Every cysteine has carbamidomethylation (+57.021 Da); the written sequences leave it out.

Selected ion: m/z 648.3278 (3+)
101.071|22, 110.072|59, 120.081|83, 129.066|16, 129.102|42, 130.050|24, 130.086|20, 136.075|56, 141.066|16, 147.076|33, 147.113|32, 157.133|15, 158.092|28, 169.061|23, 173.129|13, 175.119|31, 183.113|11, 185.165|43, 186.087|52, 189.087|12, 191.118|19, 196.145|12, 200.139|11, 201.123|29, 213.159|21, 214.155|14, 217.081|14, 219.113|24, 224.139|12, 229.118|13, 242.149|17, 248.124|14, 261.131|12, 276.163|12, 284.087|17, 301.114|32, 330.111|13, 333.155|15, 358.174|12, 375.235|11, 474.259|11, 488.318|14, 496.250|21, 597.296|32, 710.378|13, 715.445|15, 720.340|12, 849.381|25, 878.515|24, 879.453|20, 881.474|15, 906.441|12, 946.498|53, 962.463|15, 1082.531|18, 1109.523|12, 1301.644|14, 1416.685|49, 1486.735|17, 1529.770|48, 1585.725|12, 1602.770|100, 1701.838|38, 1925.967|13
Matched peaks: 175.119 y1+ +R, 375.235 y3+ +VT, 488.318 y4+ +I, 715.445 y6+ +QV, 878.515 y7+ +Y, 1416.685 y12+, 1529.770 y13+ +L, 186.087 b2+ +GQ, 301.114 b3+ +D, 169.061 b2-NH3+, 284.087 b3-NH3+, 158.092 a2+, 101.071 imm(Q), 110.072 imm(H), 136.075 imm(Y)
Shortlist:
1. GQDLLDNDGHYQVIVTR: 0.99
Molecular formula: C83H131N25O29
Monoisotopic mass: 1941.9545 Da
Intensity explained: 31%
Backbone bonds with an ion: 9 of 16
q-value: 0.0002
Source protein: Titin isoform X1 (ttn.1, A0AC58GHJ4)
Protein positions: 25402-25418
Taxon: Danio rerio
Observed mass: 1941.962 Da

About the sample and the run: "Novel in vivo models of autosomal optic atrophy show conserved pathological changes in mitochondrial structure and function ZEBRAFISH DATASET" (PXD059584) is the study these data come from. Species of origin: Danio rerio. Experimental condition: material: larval heads. For digestion, trypsin was used. Data acquired on Q Exactive. Where isotope peaks gave a fragment's charge, it was converted to its singly charged m/z.